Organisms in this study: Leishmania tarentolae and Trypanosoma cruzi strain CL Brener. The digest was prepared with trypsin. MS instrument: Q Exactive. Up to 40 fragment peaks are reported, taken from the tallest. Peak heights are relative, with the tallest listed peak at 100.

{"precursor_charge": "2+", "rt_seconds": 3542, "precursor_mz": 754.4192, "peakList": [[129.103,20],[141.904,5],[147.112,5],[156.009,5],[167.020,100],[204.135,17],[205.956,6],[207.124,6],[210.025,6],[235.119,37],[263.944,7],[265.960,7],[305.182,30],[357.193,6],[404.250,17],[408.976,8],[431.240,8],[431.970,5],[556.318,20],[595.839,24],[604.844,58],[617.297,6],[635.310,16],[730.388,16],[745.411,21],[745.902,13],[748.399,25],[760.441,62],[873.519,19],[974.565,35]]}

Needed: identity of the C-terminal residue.
K, that is, lysine.

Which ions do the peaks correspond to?
760.441 y7, 604.844 y11^2+, 235.119 internal-PH, 974.565 y9, 305.182 y3, 748.399 b7, 595.839 y11-H2O^2+, 745.411 precursor-H2O^2+, 129.103 y1-H2O, 556.318 y10^2+, 873.519 y8, 404.250 y4, 204.135 y2, 635.310 b6, 730.388 b7-H2O, 745.902 precursor-NH3^2+, 617.297 b6-H2O, 357.193 internal-PMK, 207.124 internal-PH-CO, 147.112 y1

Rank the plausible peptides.
IGEPHTIPMKVTGK, probability 99%